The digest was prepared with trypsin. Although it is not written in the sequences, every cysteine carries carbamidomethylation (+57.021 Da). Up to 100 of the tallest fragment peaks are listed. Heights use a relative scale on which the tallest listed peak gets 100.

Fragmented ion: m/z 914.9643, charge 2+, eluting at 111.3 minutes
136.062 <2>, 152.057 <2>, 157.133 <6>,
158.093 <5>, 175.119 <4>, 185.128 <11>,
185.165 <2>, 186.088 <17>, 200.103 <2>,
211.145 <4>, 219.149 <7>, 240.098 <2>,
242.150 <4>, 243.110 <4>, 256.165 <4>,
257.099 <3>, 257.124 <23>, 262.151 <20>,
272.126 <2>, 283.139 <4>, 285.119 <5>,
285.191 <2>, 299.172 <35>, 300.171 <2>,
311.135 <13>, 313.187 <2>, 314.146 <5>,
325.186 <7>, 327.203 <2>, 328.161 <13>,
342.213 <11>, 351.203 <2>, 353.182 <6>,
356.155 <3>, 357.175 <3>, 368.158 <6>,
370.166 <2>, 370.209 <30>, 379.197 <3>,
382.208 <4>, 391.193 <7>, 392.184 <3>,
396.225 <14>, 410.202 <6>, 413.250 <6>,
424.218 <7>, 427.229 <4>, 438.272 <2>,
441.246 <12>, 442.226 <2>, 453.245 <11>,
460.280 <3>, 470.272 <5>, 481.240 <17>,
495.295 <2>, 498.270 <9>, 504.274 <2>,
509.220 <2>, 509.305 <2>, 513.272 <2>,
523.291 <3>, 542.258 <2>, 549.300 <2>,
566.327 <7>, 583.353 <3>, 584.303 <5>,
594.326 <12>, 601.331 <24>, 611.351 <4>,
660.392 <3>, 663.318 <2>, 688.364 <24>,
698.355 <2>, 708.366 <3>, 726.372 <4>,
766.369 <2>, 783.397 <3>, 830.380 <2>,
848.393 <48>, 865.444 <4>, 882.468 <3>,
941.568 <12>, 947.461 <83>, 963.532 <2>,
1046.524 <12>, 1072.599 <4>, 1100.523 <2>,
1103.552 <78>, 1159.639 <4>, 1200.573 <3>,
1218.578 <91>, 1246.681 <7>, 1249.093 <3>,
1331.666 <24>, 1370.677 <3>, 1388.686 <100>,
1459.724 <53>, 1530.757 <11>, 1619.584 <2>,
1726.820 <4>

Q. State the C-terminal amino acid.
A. That is arginine (R).

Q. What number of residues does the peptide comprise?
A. Residues: 18.

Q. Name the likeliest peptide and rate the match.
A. LANAAGLDGVVCSPLESR
How sure: 99%
Alternatives: n/a

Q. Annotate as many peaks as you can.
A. 157.133 (a(2)), 158.093 (y(1)-NH3), 175.119 (y(1)), 185.128 (b(2)), 186.088 (int(AN)), 200.103 (int(AAG)), 211.145 (int(PL)), 242.150 (int(AGL)), 256.165 (int(GVV)), 257.124 (int(ANA)), 262.151 (y(2)), 272.126 (int(DGV)), 299.172 (b(3)), 313.187 (int(AAGL)), 314.146 (int(NAAG)), 328.161 (int(ANAA)), 342.213 (a(4)), 353.182 (b(4)-NH3), 357.175 (int(AGLD)), 370.209 (b(4)), 391.193 (y(3)), 413.250 (a(5)), 424.218 (b(5)-NH3), 441.246 (b(5)), 470.272 (a(6)), 481.240 (b(6)-NH3), 498.270 (b(6)), 504.274 (y(4)), 583.353 (a(7)), 584.303 (y(5)-NH3), 594.326 (b(7)-NH3), 601.331 (y(5)), 611.351 (b(7)), 688.364 (y(6)), 708.366 (b(8)-H2O), 726.372 (b(8)), 766.369 (b(9)-NH3), 783.397 (b(9)), 830.380 (y(7)-H2O), 848.393 (y(7)), 865.444 (b(10)-NH3), 882.468 (b(10)), 947.461 (y(8)), 963.532 (b(11)-H2O), 1046.524 (y(9)), 1103.552 (y(10)), 1200.573 (y(11)-H2O), 1218.578 (y(11)), 1331.666 (y(12)), 1370.677 (y(13)-H2O), 1388.686 (y(13)), 1459.724 (y(14)), 1530.757 (y(15))
Likely interfering peptide: IVNQQSSMPAITVALEK, charge 2, m/z 915.00; its peaks: 327.203 (b(3)), 460.280 (y(4)), 660.392 (y(6)), 941.568 (y(9)), 1159.639 (y(11))